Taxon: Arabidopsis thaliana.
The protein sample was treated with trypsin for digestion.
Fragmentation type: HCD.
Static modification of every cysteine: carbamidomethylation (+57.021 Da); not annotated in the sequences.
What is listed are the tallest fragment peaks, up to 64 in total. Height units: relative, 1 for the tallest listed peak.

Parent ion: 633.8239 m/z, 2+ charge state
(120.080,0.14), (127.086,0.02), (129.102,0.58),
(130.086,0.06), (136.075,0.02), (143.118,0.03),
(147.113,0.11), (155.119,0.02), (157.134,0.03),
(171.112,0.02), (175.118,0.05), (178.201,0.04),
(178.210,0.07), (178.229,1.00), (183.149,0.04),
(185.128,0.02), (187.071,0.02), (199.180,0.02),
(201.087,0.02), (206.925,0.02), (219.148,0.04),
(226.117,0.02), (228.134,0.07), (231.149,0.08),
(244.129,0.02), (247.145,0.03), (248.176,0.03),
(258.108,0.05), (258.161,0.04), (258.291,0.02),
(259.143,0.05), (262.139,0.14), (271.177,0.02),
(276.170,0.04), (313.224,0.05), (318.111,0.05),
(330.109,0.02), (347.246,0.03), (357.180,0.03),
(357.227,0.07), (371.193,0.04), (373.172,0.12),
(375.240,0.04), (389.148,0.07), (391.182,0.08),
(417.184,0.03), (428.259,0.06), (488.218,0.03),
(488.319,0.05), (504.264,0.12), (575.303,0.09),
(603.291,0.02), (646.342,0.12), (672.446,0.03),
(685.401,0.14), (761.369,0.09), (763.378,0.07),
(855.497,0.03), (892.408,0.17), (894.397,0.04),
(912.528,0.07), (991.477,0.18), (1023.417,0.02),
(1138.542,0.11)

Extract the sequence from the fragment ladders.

With m/z 633.8239 and charge 2+, the precursor has a neutral mass of 1265.633 Da.

For the y series, read from the C-terminus and start from water plus a proton (19.018):
y1 147.113: +128.095 = K
y2 262.139: +115.026 = D
y3 391.182: +129.043 = E
y4 504.264: +113.082 = L/I
y5 575.303: +71.039 = A
y6 646.342: +71.039 = A
y7 761.369: +115.027 = D
y8 892.408: +131.039 = M
y9 991.477: +99.069 = V
y10 1138.542: +147.065 = F
Last y ion to whole peptide (MH+): 128.10 = K

b series read N-terminus first; origin at a proton (1.007):
b2 276.170: +275.163 = tentatively F + K, order unknown
b3 375.240: +99.070 = V
b? 763.378: +388.138 = a stretch that the mass alone does not identify

The peptide KFVMDAALEDK is the match, with a theoretical mass of 1265.633 Da. The steps do not tell L from I, so the letters chosen there are not shown by the ladders.

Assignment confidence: near certain
Ion assignments: Imm-F 120.080, y1-H2O 129.102, y1-NH3 130.086, y1 147.113, y2-H2O 244.129, a2 248.176, int. DAA 258.108, b2-H2O 258.161, b2-NH3 259.143, y2 262.139, b2 276.170, int. MDA 318.111, a3 347.246, b3-H2O 357.227, int. DAAL 371.193, y3-H2O 373.172, b3 375.240, int. MDAA 389.148, y3 391.182, y4 504.264, y5 575.303, b5-H2O 603.291, y6 646.342, y7 761.369, b7 763.378, y8 892.408, y9 991.477, y10 1138.542